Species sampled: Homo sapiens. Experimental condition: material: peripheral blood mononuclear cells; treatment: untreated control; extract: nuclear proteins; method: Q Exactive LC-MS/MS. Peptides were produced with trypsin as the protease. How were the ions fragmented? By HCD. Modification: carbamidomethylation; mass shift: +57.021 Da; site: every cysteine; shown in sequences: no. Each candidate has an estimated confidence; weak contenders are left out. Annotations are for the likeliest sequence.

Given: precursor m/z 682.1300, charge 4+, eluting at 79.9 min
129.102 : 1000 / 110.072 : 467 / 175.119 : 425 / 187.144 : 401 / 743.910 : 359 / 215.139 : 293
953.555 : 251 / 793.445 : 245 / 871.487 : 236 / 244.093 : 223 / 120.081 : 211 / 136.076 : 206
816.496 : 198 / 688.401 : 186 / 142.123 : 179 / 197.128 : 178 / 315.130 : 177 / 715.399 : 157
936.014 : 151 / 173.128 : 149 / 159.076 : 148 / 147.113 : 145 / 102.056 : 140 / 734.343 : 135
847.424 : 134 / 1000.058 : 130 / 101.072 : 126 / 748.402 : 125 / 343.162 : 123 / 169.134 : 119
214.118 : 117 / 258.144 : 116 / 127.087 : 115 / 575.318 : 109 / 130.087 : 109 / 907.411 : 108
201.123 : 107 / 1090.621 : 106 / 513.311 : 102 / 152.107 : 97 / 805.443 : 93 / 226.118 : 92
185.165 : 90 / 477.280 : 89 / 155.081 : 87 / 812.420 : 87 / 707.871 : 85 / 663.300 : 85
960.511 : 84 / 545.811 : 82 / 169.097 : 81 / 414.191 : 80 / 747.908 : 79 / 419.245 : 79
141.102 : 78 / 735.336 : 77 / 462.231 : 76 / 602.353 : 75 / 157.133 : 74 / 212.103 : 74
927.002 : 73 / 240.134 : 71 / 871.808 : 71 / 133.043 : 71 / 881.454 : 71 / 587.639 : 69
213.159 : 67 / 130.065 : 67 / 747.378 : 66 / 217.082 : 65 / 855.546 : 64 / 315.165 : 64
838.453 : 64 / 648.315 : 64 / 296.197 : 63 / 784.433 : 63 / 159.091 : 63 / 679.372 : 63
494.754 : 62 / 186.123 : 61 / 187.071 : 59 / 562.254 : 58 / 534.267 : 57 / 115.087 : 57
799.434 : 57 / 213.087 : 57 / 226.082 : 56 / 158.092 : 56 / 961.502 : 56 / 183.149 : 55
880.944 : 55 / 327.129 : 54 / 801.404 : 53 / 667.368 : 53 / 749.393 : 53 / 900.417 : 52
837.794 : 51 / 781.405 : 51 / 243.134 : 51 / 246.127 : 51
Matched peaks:
m/z 175.119: y1 +R
m/z 462.231: y4 +SAE
m/z 575.318: y5 +L
m/z 688.401: y6 +L
m/z 816.496: y7 +K
m/z 953.555: y8 +H
m/z 477.280: y8^2
m/z 1090.621: y9 +H
m/z 545.811: y9^2
m/z 602.353: y10^2 +L
m/z 715.399: y12^2 +PE
m/z 743.910: y13^2 +G
m/z 793.445: y14^2 +V
m/z 871.487: y16^2 +GV
m/z 936.014: y17^2 +E
m/z 1000.058: y18^2 +K
m/z 837.794: y23^3
m/z 215.139: b2 +LT
m/z 158.092: y1-NH3
m/z 927.002: y17-H2O^2
m/z 197.128: b2-H2O
m/z 296.197: b3-H2O
m/z 419.245: b8-H2O^2
m/z 187.144: a2
m/z 315.130: internal-NEA
m/z 315.165: internal-TVN
m/z 343.162: internal-VNE
m/z 102.056: immonium E
m/z 110.072: immonium H
Suggested sequence: LTVNEAVKEGVVGPELHHKLLSAER
Probability: 99%
Elemental formula: C120H201N35O37
Error: -0.5 ppm
From protein: Plectin (PLEC, Q15149)
Position in protein: 2885-2909
Organism: Homo sapiens